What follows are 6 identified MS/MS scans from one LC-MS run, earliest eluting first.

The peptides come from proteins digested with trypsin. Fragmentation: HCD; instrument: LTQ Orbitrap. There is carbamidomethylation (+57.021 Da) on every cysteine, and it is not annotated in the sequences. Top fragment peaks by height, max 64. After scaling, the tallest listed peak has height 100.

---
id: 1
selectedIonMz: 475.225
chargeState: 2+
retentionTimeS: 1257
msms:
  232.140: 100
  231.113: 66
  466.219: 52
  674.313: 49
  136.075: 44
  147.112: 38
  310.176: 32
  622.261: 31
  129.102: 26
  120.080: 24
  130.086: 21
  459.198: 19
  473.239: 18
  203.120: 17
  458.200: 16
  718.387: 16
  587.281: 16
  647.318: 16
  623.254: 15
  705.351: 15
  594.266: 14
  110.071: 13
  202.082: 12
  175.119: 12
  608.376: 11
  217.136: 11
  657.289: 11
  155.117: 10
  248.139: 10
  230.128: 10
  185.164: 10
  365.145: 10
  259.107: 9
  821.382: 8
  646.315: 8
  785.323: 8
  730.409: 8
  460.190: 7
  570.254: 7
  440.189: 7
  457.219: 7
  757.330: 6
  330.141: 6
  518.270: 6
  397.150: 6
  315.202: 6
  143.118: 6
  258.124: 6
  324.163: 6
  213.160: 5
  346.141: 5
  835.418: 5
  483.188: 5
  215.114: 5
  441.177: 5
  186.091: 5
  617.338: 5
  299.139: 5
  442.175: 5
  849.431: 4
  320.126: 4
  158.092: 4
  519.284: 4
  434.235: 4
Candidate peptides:
1. QFSNYYK 99%
Modified residues: none; Measured neutral mass: 948.435 Da
Peak assignments: {"147.112": "y1", "310.176": "y2", "473.239": "y3", "587.281": "y4", "674.313": "y5", "821.382": "y6", "129.102": "y1-H2O", "130.086": "y1-NH3", "570.254": "y4-NH3", "657.289": "y5-NH3", "258.124": "b2-H2O", "259.107": "b2-NH3", "346.141": "b3-NH3", "459.198": "b4-H2O", "622.261": "b5-H2O", "785.323": "b6-H2O", "248.139": "a2", "466.219": "precursor-H2O 2+", "202.082": "int(SN)", "365.145": "int(SNY)", "441.177": "int(NYY)", "120.080": "imm F", "136.075": "imm Y"}

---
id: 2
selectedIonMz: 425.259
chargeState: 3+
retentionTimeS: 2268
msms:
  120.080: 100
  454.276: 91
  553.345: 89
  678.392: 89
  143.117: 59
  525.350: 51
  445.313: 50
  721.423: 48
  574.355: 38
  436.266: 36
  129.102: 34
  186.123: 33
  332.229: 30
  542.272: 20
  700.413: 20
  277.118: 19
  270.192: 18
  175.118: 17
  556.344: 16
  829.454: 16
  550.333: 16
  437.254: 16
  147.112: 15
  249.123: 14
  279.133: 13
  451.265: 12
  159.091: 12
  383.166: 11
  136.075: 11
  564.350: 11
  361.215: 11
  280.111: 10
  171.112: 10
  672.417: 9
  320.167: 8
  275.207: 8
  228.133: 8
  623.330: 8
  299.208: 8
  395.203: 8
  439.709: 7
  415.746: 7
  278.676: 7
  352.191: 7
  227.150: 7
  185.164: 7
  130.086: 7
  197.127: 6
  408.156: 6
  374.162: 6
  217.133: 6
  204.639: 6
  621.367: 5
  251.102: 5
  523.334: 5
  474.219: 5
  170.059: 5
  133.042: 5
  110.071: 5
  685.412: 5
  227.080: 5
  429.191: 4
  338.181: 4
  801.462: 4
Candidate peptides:
1. RLPSVFEIGKK 99%
Modified residues: none; Measured neutral mass: 1272.755 Da
Peak assignments: {"147.112": "y1", "275.207": "y2", "332.229": "y3", "445.313": "y4", "574.355": "y5", "721.423": "y6", "361.215": "y6 2+", "270.192": "b2", "454.276": "b4", "553.345": "b5", "700.413": "b6", "829.454": "b7", "129.102": "y1-H2O", "130.086": "y1-NH3", "556.344": "y5-H2O", "278.676": "y5-H2O 2+", "550.333": "y10-H2O 2+", "175.118": "b3-H2O 2+", "436.266": "b4-H2O", "437.254": "b4-NH3", "525.350": "a5", "672.417": "a6", "801.462": "a7", "143.117": "int(IG-CO)", "171.112": "int(IG)", "186.123": "int(GK)", "249.123": "int(FE-CO)", "277.118": "int(FE)", "299.208": "int(IGK)", "120.080": "imm F"}

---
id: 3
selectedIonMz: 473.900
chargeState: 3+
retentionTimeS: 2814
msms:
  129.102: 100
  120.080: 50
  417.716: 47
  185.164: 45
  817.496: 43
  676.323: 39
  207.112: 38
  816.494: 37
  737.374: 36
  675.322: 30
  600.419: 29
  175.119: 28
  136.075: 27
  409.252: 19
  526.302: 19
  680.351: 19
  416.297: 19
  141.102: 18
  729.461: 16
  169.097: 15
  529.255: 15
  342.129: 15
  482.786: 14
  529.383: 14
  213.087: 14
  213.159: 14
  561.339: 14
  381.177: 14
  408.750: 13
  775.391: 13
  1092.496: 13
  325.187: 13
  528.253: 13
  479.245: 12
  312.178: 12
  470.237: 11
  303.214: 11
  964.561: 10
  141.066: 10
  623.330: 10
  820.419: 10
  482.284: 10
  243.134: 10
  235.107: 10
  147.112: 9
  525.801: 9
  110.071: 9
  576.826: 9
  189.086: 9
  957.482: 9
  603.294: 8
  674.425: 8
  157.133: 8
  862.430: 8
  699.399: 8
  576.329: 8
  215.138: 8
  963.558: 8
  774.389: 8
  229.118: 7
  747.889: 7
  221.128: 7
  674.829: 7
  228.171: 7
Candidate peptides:
1. ADYIHTGIWSEK 90%
Modified residues: none; Measured neutral mass: 1418.678 Da
Peak assignments: {"147.112": "y1", "820.419": "y7", "957.482": "y8", "479.245": "y8 2+", "674.829": "y11 2+", "529.255": "b9 2+", "129.102": "y1-H2O", "470.237": "y8-H2O 2+", "110.071": "imm H", "136.075": "imm Y"}

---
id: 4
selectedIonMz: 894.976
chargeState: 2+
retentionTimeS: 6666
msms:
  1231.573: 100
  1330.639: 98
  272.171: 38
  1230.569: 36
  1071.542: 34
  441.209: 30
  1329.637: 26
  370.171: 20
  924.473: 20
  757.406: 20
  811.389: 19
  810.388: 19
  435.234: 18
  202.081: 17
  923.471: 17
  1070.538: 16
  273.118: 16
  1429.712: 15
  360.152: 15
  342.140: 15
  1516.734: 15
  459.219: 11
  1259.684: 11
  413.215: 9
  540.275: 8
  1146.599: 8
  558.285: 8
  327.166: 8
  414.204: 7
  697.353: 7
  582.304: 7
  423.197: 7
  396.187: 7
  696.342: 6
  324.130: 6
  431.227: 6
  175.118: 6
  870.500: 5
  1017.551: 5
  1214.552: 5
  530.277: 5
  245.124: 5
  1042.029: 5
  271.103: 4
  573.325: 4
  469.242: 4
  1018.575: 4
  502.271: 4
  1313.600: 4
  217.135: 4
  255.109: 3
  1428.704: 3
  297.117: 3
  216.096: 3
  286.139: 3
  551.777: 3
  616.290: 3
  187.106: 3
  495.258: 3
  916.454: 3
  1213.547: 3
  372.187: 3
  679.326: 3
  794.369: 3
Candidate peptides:
1. MLDAVIEFLPSPTEVK 90%
Modified residues: none; Measured neutral mass: 1787.937 Da
Peak assignments: {"573.325": "y5", "757.406": "y7", "870.500": "y8", "1017.551": "y9", "1146.599": "y10", "1259.684": "y11", "360.152": "b3", "217.135": "a2"}

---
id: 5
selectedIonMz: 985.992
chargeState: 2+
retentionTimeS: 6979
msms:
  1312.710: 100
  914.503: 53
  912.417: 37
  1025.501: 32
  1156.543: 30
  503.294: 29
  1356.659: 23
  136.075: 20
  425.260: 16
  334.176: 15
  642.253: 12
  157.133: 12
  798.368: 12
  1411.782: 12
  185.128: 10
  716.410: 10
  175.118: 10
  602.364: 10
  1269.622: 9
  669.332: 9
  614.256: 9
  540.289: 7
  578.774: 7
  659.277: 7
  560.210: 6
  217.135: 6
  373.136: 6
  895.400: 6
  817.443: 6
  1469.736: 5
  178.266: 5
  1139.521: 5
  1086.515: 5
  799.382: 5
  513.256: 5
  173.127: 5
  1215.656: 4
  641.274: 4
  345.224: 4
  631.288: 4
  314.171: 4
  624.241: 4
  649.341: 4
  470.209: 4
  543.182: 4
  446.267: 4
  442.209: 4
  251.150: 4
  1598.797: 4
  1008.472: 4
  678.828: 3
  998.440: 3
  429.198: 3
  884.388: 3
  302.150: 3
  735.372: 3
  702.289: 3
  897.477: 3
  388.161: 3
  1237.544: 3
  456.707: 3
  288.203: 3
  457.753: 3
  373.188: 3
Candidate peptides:
1. GDSNWVPADAIESIEVIR 90%
Modified residues: none; Measured neutral mass: 1969.969 Da
Peak assignments: {"175.118": "y1", "288.203": "y2", "1215.656": "y11", "1312.710": "y12", "1411.782": "y13", "560.210": "b5", "659.277": "b6", "543.182": "b5-NH3", "641.274": "b6-H2O", "642.253": "b6-NH3", "1237.544": "b12-H2O", "631.288": "a6", "314.171": "int(AIE)", "388.161": "int(SNW)", "429.198": "int(DAIE)"}

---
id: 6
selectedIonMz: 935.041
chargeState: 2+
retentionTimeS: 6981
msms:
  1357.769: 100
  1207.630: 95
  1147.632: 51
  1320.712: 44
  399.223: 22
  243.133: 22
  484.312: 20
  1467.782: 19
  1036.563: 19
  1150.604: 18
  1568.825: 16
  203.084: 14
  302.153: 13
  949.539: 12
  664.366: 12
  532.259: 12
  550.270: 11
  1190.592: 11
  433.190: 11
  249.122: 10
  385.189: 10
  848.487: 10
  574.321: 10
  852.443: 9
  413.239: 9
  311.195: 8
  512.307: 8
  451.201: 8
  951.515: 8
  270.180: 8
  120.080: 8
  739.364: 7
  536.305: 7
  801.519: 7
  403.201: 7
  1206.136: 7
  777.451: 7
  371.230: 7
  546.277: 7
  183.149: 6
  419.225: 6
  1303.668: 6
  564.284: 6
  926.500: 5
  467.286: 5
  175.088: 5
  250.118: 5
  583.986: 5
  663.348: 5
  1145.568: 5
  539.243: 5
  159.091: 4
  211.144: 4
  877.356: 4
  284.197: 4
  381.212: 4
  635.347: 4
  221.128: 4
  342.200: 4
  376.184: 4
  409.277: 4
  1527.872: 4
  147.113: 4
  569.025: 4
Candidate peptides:
1. LEVGLPIPVVITVYNDK 99%
Modified residues: none; Measured neutral mass: 1868.067 Da
Peak assignments: {"147.113": "y1", "376.184": "y3", "539.243": "y4", "739.364": "y6", "852.443": "y7", "951.515": "y8", "1147.632": "y10", "574.321": "y10 2+", "1357.769": "y12", "1527.872": "y14", "243.133": "b2", "342.200": "b3", "399.223": "b4", "512.307": "b5", "381.212": "b4-H2O", "371.230": "a4", "484.312": "a5", "270.180": "int(VGL)", "409.277": "int(IPVV)"}